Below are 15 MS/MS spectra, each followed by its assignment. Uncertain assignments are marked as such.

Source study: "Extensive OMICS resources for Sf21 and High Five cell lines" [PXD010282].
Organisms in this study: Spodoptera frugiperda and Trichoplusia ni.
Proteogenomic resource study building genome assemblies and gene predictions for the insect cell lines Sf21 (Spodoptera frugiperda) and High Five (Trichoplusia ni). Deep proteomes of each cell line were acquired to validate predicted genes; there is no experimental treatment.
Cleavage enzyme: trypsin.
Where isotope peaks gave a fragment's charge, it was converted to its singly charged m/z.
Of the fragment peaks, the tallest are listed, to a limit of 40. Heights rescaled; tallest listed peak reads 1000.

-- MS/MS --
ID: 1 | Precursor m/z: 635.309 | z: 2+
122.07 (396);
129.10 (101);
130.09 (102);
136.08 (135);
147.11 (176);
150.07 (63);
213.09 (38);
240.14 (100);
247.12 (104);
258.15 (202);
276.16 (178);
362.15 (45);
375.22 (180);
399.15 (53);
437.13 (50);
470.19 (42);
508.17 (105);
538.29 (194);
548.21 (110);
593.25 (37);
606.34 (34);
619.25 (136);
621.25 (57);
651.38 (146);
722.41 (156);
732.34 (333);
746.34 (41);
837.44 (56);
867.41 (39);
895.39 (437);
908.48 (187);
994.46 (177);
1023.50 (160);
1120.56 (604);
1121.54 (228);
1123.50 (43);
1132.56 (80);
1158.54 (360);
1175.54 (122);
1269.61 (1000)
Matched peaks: 129.10 [y1-H2O] | 130.09 [y1-NH3] | 136.08 [imm Y] | 147.11 [y1] | 258.15 [y2-H2O] | 276.16 [y2] | 375.22 [y3] | 399.15 [int. PDAD] | 538.29 [y4] | 619.25 [b6] | 651.38 [y5] | 732.34 [b7] | 895.39 [b8] | 994.46 [b9] | 1123.50 [b10] | 1132.56 [y10] | 1269.61 [p]
Best candidate: HPDADT[-18.0106]LYVEK 30%; alternatively HPD[-18.0106]ADTLYVEK 30%; alternatively HPDAD[-18.0106]TLYVEK 30%
These differ only in where the modification sits.
Taxon: Spodoptera frugiperda

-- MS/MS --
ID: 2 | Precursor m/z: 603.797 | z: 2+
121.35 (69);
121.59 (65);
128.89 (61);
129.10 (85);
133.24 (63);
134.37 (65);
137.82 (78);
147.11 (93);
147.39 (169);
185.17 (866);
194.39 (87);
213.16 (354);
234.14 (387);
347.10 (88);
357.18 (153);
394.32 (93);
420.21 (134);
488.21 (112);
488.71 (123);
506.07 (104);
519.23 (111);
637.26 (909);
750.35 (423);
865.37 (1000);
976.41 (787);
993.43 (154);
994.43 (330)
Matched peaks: 129.10 [y1-H2O] | 147.11 [y1] | 185.17 [a2] | 213.16 [b2] | 234.14 [y2] | 420.21 [y4] | 488.21 [y9-H2O++] | 488.71 [y9-NH3++] | 637.26 [y6] | 750.35 [y7] | 865.37 [y8] | 976.41 [y9-NH3] | 993.43 [y9] | 994.43 [y9 isotope]
Best candidate: VLQDLGC[+57.0215]ADSK selected as M+1 99%
Taxon: Trichoplusia ni

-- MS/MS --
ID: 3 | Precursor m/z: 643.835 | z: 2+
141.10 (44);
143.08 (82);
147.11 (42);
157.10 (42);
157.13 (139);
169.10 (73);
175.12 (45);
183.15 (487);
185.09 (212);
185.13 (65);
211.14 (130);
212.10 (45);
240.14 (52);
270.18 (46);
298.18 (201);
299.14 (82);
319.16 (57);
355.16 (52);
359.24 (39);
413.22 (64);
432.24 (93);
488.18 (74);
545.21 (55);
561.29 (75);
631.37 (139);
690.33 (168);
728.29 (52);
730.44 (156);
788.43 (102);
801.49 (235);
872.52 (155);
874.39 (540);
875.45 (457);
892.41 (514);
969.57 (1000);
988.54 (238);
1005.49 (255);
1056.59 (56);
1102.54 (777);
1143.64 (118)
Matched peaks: 147.11 [y1] | 157.13 [a2] | 185.13 [b2] | 319.16 [y3] | 413.22 [int. PIW[+15.9949]] | 432.24 [y4] | 561.29 [y5] | 690.33 [y6] | 874.39 [y7-H2O] | 892.41 [y7] | 1005.49 [y8] | 1102.54 [y9]
Best candidate: LAPIW[+15.9949]EELGDK 90%
Taxon: Trichoplusia ni

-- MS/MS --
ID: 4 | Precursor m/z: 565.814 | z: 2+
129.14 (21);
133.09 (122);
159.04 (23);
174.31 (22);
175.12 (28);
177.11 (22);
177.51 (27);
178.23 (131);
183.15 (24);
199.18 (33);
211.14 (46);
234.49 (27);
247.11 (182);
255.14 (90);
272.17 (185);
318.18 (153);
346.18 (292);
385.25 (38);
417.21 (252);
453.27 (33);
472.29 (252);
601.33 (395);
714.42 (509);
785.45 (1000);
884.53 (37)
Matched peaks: 175.12 [y1] | 183.15 [int. IP-CO] | 211.14 [int. IP] | 247.11 [b2] | 255.14 [y2-NH3] | 272.17 [y2] | 318.18 [a3] | 346.18 [b3] | 385.25 [y3] | 417.21 [b4] | 472.29 [y4] | 601.33 [y5] | 714.42 [y6] | 785.45 [y7] | 884.53 [y8]
Best candidate: [+27.9949]-FAVALESIPR 90%

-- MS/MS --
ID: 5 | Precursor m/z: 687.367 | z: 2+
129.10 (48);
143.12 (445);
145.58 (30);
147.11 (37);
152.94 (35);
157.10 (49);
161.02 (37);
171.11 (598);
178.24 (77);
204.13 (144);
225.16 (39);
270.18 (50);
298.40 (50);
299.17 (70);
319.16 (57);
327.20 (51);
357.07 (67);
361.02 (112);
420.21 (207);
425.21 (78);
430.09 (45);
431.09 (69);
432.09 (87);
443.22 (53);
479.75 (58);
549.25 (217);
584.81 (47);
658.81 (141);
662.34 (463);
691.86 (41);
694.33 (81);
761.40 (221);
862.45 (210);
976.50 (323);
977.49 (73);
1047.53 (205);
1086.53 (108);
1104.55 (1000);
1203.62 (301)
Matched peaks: 129.10 [y1-H2O] | 143.12 [a2] | 147.11 [y1] | 157.10 [int. VG] | 171.11 [b2] | 204.13 [y2] | 270.18 [b3] | 319.16 [y3] | 327.20 [b4] | 420.21 [y4] | 479.75 [y9-H2O++] | 549.25 [y5] | 662.34 [y6] | 761.40 [y7] | 862.45 [y8] | 976.50 [y9] | 1047.53 [y10] | 1086.53 [y11-H2O] | 1104.55 [y11] | 1203.62 [y12]
Best candidate: AVVGANTVIETDGK 99%
Taxon: Trichoplusia ni
Specificity: one end was not made by the enzyme

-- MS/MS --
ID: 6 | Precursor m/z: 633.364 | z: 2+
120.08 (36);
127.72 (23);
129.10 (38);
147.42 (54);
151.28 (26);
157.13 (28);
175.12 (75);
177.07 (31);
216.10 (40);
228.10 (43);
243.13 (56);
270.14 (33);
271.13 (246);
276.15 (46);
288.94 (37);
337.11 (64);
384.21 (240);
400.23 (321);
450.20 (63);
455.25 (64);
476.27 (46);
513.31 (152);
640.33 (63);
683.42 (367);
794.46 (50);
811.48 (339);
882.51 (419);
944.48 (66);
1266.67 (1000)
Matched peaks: 175.12 [y1] | 243.13 [a2] | 271.13 [b2] | 384.21 [b3] | 400.23 [y3] | 455.25 [b4] | 513.31 [y4] | 640.33 [b6] | 683.42 [y6] | 794.46 [y7-NH3] | 811.48 [y7] | 882.51 [y8]
Best candidate: [+27.9949]-ELLAQGLLPQR 90%

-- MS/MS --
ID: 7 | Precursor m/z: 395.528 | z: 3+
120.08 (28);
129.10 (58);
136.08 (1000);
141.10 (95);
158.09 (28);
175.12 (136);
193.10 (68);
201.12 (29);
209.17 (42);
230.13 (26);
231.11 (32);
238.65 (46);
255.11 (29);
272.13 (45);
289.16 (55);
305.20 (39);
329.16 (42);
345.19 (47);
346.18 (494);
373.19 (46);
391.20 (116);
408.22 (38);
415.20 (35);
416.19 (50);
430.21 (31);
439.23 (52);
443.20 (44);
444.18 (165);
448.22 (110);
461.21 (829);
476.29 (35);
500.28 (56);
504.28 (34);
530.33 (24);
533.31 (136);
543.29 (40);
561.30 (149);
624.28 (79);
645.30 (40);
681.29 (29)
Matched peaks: 120.08 [imm F] | 136.08 [imm Y] | 158.09 [y1-NH3] | 175.12 [y1] | 231.11 [y4++] | 272.13 [y2-NH3] | 289.16 [y2] | 329.16 [y3-NH3] | 346.18 [y3] | 373.19 [b3-H2O] | 391.20 [b3] | 444.18 [y4-NH3] | 461.21 [y4] | 476.29 [a4] | 504.28 [b4] | 533.31 [a5] | 543.29 [b5-H2O] | 561.30 [b5] | 624.28 [y5] | 681.29 [y6]
Best candidate: KFDIGYN[+0.9840]GNR 99%

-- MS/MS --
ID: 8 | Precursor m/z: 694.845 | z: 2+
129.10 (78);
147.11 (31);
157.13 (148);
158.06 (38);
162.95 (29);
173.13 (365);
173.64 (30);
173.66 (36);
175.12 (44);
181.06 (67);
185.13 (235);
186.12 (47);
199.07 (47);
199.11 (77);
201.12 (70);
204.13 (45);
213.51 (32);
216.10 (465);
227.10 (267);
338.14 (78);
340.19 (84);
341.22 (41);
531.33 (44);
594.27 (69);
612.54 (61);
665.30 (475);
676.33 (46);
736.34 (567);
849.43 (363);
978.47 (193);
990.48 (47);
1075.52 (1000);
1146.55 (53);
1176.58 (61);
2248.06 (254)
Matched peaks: 157.13 [a2] | 175.12 [y1] | 185.13 [b2] | 199.11 [int. EP-CO] | 227.10 [int. EP] | 340.19 [int. PEL] | 594.27 [y5] | 665.30 [y6] | 736.34 [y7] | 849.43 [y8] | 978.47 [y9] | 1075.52 [y10]
Best candidate: LAEPELAAATC[+57.0215]SR 99%
Taxon: Trichoplusia ni

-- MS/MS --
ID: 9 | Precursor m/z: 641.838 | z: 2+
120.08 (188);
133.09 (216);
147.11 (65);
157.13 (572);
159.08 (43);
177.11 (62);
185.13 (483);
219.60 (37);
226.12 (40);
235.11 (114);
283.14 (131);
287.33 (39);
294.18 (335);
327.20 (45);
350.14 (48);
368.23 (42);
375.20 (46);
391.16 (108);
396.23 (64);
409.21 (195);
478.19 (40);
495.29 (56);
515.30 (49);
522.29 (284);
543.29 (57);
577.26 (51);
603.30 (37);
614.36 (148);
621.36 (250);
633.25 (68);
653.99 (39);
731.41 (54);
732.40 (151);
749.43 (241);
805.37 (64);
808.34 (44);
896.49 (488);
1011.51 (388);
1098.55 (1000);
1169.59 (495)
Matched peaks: 120.08 [imm F] | 147.11 [y1] | 157.13 [a2] | 159.08 [int. AS] | 185.13 [b2] | 294.18 [y2] | 350.14 [int. SN[+0.9840]F] | 375.20 [int. FQV] | 391.16 [int. N[+0.9840]FQ] | 409.21 [y3] | 478.19 [int. SN[+0.9840]FQ] | 522.29 [y4] | 621.36 [y5] | 731.41 [y6-H2O] | 732.40 [y6-NH3] | 749.43 [y6] | 896.49 [y7] | 1011.51 [y8] | 1098.55 [y9] | 1169.59 [y10]
Best candidate: IASN[+0.9840]FQVLDFK 99%
Taxon: Trichoplusia ni

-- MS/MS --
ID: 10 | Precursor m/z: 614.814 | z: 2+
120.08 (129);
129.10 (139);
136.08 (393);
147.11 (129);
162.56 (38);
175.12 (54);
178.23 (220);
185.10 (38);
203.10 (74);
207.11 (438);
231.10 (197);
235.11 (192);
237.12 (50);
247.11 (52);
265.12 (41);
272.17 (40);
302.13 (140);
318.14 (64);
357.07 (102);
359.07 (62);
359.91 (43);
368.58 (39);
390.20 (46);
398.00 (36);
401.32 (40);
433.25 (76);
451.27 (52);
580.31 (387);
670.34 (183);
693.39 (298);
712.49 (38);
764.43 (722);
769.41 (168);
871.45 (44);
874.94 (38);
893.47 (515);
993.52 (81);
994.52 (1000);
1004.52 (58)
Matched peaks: 136.08 [imm Y] | 175.12 [y1] | 203.10 [int. TE-CO] | 207.11 [a2] | 231.10 [int. TE] | 235.11 [b2] | 237.12 [int. YT-CO] | 247.11 [int. YT-H2O] | 265.12 [int. YT] | 302.13 [int. TEA] | 318.14 [b3-H2O] | 451.27 [y3] | 580.31 [y4] | 693.39 [y5] | 764.43 [y6] | 893.47 [y7] | 994.52 [y8]
Best candidate: AYTEAIEYLR 99%
Specificity: one end was not made by the enzyme

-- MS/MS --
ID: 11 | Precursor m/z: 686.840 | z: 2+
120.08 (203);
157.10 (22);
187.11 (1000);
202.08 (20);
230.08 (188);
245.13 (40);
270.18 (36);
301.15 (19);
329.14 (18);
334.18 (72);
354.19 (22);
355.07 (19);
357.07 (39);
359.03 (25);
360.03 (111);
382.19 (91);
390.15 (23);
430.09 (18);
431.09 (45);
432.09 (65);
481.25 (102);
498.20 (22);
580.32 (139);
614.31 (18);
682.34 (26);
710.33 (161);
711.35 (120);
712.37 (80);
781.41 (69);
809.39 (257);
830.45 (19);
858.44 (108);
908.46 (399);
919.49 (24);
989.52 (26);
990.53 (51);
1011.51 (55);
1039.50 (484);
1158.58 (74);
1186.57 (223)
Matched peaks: 120.08 [imm F] | 187.11 [y2] | 202.08 [a2] | 230.08 [b2] | 245.13 [int. PF] | 301.15 [a3] | 329.14 [b3] | 334.18 [y3] | 382.19 [int. PFH] | 481.25 [int. VPFH] | 580.32 [int. PFHVV] | 710.33 [b6] | 809.39 [b7] | 908.46 [b8] | 1011.51 [a9] | 1039.50 [b9] | 1158.58 [a10] | 1186.57 [b10]
Best candidate: DNVPFHVVMFPA 99%
Taxon: Trichoplusia ni
Specificity: one end was not made by the enzyme

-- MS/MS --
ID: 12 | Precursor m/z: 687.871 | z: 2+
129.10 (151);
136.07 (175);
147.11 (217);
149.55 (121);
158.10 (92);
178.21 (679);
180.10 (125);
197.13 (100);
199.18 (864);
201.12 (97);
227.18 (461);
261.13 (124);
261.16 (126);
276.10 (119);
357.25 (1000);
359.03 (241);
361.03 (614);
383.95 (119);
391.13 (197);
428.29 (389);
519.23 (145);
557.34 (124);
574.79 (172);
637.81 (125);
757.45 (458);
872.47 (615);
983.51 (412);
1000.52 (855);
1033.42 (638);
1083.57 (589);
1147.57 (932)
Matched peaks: 129.10 [y1-H2O] | 147.11 [y1] | 199.18 [a2] | 227.18 [b2] | 261.13 [int. IM[+15.9949]] | 357.25 [y3] | 391.13 [int. M[+15.9949]QD] | 428.29 [y4] | 557.34 [y5] | 757.45 [y7] | 872.47 [y8] | 983.51 [y9-NH3] | 1000.52 [y9] | 1083.57 [y10-CH4SO] | 1147.57 [y10]
Best candidate: LIM[+15.9949]QDSIEAPLK selected as M+1 99%
Taxon: Trichoplusia ni

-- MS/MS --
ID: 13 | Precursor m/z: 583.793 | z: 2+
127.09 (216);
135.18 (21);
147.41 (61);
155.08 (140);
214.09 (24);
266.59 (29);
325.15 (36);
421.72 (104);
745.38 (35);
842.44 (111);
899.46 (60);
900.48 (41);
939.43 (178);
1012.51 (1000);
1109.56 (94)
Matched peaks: 127.09 [a2] | 155.08 [b2] | 325.15 [b4] | 421.72 [y8++] | 745.38 [y7] | 842.44 [y8] | 899.46 [y9] | 1012.51 [y10] | 1109.56 [y11]
Best candidate: GPP[+15.9949]GPP[+15.9949]GLTGER 40%

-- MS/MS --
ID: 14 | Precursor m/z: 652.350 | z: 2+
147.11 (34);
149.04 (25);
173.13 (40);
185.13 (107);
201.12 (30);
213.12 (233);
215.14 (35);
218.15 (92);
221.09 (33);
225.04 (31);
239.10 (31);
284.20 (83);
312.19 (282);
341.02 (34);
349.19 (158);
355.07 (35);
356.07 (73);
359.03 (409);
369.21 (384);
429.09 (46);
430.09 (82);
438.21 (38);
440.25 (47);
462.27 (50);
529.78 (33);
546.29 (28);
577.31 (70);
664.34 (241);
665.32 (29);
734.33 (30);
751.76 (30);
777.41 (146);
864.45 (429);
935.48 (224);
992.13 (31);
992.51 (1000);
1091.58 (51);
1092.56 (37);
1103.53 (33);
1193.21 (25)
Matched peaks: 147.11 [y1] | 185.13 [a2] | 201.12 [y2-NH3] | 213.12 [b2] | 218.15 [y2] | 284.20 [a3] | 312.19 [b3] | 349.19 [y3] | 369.21 [b4] | 440.25 [b5] | 462.27 [y4] | 546.29 [y11++] | 664.34 [y6] | 777.41 [y7] | 864.45 [y8] | 935.48 [y9] | 992.51 [y10] | 1091.58 [y11]
Best candidate: [+27.9949]-AIVGASLSDIMAK 90%

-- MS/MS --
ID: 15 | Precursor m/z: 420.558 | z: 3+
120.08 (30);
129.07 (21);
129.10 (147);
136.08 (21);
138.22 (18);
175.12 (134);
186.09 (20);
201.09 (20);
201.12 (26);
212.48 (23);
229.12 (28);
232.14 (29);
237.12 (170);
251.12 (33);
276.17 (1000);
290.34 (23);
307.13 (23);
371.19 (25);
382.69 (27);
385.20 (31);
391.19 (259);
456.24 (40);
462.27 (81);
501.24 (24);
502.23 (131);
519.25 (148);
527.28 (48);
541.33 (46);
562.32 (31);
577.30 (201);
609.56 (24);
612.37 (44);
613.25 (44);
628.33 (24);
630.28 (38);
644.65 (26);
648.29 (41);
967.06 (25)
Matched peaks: 175.12 [y1] | 201.09 [int. EA] | 201.12 [int. VE-CO] | 229.12 [int. VE] | 251.12 [y4-H2O++] | 276.17 [y2] | 371.19 [int. VEAA] | 391.19 [y3] | 501.24 [y4-H2O] | 502.23 [y4-NH3] | 519.25 [y4] | 541.33 [b5] | 612.37 [b6] | 630.28 [y5-H2O] | 648.29 [y5]
Best candidate: LKVEAAEQN[+0.9840]TR 99%
Taxon: Trichoplusia ni